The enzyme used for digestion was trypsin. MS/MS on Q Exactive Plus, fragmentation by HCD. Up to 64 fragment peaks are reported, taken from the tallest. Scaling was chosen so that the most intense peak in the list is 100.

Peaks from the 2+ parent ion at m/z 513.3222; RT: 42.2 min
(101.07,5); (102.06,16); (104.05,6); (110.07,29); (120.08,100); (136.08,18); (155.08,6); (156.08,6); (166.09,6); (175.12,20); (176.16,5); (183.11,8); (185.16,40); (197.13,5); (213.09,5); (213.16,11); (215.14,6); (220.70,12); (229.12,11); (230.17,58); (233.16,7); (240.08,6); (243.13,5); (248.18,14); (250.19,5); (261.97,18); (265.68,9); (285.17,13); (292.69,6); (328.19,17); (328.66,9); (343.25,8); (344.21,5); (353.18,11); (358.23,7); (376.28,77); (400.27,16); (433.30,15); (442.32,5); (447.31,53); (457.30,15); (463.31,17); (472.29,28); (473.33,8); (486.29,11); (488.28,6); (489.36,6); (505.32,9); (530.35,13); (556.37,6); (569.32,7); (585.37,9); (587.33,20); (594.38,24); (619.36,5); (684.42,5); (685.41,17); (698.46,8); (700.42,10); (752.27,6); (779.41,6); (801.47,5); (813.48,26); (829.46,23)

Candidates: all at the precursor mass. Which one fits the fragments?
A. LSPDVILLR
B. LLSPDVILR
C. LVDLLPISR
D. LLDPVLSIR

It is C, LVDLLPISR. Matched b and y ion counts: 1 for A, 1 for B, 7 for C and 1 for D.

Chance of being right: 0.99
Peak identities: a2 at 185.16, y4 at 472.29, y7 at 813.48, y1 at 175.12, b3 at 328.19, b2 at 213.16, y5 at 585.37, y6 at 698.46